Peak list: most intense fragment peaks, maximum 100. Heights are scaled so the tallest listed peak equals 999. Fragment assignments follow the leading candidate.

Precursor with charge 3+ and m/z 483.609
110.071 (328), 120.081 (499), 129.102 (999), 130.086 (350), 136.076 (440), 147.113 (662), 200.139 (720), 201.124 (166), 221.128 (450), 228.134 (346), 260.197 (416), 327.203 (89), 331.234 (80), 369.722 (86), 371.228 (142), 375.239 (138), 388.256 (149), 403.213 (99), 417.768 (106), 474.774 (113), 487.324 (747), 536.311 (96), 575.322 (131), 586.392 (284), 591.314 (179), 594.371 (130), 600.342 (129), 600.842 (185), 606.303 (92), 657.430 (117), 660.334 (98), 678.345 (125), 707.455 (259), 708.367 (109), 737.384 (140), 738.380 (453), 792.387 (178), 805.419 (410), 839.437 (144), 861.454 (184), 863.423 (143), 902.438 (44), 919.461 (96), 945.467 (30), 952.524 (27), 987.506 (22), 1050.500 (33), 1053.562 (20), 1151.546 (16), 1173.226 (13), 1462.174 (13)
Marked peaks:
y1+ +K: 147.113
y2+ +L: 260.197
y3+ +Q: 388.256
y4+ +V: 487.324
y5+ +V: 586.392
y6+ +A: 657.430
b3+ +KFV: 375.239
b5+ +TD: 591.314
b6+ +S: 678.345
b7+ +N: 792.387
b8+ +A: 863.423
y1-H2O+: 129.102
y1-NH3+: 130.086
y3-NH3+: 371.228
b6-H2O+: 660.334
b9-NH3+: 945.467
int(VVQ): 327.203
imm(F): 120.081
Top candidate: KFVTDSNAVVQLK
Match confidence: confident
Share of listed intensity explained: 48%
Cleavages seen: 9 of 12
Source protein: Cytoskeleton-associated protein 5 (CKAP5, Q14008)
Location: 55-67
Taxon: Homo sapiens
Precursor neutral mass: 1447.805 Da
Residues the ladder does not order: K1-V3, T4-D5

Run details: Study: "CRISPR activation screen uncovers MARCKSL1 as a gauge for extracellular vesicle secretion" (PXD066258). The sample was prepared from Homo sapiens. The protease here was trypsin. Fragmentation = HCD.